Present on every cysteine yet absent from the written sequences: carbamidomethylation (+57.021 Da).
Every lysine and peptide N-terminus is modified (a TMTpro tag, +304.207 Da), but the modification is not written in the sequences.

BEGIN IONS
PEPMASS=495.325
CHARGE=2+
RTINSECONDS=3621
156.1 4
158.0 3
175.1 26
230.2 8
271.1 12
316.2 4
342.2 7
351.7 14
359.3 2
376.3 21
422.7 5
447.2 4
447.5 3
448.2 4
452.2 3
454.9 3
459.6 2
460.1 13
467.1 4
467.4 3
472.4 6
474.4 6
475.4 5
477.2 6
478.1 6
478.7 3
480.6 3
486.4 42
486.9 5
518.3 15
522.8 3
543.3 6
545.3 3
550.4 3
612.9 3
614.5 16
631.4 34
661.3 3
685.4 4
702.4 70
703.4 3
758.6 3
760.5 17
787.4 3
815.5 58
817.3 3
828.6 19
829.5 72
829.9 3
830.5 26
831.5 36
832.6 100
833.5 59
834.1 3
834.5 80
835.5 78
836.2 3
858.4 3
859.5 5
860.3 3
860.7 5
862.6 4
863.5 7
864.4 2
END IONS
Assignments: 175.1 [y1] | 271.1 [y2-NH3] | 342.2 [y3-NH3] | 359.3 [y3] | 376.3 [b1] | 447.2 [b2] | 472.4 [y4] | 486.4 [p-H2O++] | 518.3 [b3] | 543.3 [y5] | 614.5 [y6] | 631.4 [b4] | 702.4 [b5] | 703.4 [b5 isotope] | 815.5 [b6]
Proposed peptides:
1. AAALALR | 0.99
Chemical formula: C38[13C]7H81N11[15N]2O11

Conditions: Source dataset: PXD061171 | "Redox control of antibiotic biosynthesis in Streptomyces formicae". Sampled organism(s): Streptomyces formicae. Sample conditions: material: whole-cell biomass; medium: SFM agar; time: 5 days growth. The enzyme used for digestion was trypsin. Peptides were fragmented with CID and the spectra were recorded on Orbitrap Eclipse. Expect fragment mass errors of up to 0.5 m/z.